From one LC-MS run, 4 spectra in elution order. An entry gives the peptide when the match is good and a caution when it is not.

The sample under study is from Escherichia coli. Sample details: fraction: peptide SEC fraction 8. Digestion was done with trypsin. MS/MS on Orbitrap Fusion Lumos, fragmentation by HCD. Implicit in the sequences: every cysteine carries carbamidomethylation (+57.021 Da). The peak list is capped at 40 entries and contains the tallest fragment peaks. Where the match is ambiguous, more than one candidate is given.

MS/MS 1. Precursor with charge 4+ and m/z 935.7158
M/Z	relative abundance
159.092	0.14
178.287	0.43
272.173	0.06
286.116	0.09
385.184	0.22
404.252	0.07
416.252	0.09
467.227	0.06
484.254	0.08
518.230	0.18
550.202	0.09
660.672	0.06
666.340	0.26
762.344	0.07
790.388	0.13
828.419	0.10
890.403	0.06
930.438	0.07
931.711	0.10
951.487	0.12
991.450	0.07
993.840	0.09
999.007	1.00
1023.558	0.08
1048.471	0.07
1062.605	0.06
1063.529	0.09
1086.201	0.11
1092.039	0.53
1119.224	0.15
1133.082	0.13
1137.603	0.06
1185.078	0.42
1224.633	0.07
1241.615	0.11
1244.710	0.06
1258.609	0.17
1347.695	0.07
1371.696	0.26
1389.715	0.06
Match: NGNVVDYQTGPIIWGEPGTNGQHAFYQLIHQGTK, 0.90
Peak assignments: y(18)++ at 999.007 | y(20)++ at 1092.039 | y(21)++ at 1185.078 | b(13)+ at 1371.696 | y(18)+++ at 666.340 | b(4)+ at 385.184 | b(12)+ at 1258.609 | y(30)+++ at 1119.224 | imm(W) at 159.092 | y(21)+++ at 790.388 | y(29)+++ at 1086.201 | y(22)++ at 1241.615 | b(3)+ at 286.116 | y(19)++ at 1063.529 | b(5)+ at 484.254 | b(9)+ at 991.450 | b(7)+ at 762.344 | b(10)+ at 1048.471 | b(5)-NH3+ at 467.227 | b(8)+ at 890.403

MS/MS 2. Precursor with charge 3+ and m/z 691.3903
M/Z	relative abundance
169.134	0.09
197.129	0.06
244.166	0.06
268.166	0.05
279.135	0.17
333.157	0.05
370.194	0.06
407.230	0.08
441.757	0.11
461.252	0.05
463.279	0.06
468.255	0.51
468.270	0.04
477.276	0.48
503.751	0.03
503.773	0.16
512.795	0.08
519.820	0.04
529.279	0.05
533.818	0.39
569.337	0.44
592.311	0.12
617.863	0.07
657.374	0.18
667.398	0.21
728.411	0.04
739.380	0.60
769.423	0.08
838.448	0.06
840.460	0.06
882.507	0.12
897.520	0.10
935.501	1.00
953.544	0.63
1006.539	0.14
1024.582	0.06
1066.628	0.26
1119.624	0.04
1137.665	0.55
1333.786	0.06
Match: no reliable match

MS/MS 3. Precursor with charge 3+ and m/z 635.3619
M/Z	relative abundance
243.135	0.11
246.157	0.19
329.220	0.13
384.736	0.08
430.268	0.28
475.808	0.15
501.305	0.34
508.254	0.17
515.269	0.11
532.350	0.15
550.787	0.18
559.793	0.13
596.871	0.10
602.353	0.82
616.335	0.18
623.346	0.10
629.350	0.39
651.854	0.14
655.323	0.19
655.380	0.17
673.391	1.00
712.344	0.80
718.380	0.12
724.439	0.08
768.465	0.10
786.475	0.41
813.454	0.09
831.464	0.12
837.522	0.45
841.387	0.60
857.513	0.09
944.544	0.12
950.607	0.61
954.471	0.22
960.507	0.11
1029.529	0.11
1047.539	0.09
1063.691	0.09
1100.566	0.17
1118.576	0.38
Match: AGGITKPVLLLEGFFDAR, 0.90
Peak assignments: y(6)+ at 712.344 | b(10)+ at 950.607 | y(7)+ at 841.387 | b(9)+ at 837.522 | y(8)+ at 954.471 | y(2)+ at 246.157 | y(5)+ at 655.323 | y(4)+ at 508.254 | b(10)++ at 475.808 | b(11)++ at 532.350 | internal LE at 243.135 | b(12)++ at 596.871 | b(11)+ at 1063.691 | b(8)+ at 724.439

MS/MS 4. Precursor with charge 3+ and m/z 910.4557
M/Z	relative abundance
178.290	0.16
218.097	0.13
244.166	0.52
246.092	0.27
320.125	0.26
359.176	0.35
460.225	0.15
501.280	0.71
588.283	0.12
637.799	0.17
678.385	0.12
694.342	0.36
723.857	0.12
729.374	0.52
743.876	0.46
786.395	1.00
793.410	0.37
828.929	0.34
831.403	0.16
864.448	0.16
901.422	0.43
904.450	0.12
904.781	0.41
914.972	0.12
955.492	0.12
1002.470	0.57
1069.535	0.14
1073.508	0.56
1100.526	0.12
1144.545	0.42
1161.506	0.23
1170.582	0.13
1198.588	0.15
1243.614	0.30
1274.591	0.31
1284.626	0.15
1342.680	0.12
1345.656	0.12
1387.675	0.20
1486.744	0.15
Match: NMITGAAQMDGAILVVAATDGPMPQTR, 0.99
Peak assignments: y(7)+ at 786.395 | y(4)+ at 501.280 | y(9)+ at 1002.470 | y(10)+ at 1073.508 | y(6)+ at 729.374 | y(8)+ at 901.422 | y(11)+ at 1144.545 | p-NH3+++ at 904.781 | b(3)+ at 359.176 | b(13)+ at 1274.591 | y(12)+ at 1243.614 | b(2)+ at 246.092 | b(12)+ at 1161.506 | b(14)+ at 1387.675 | b(15)+ at 1486.744 | b(4)+ at 460.225 | a(2)+ at 218.097 | b(6)+ at 588.283 | y(13)+ at 1342.680 | p-H2O+++ at 904.450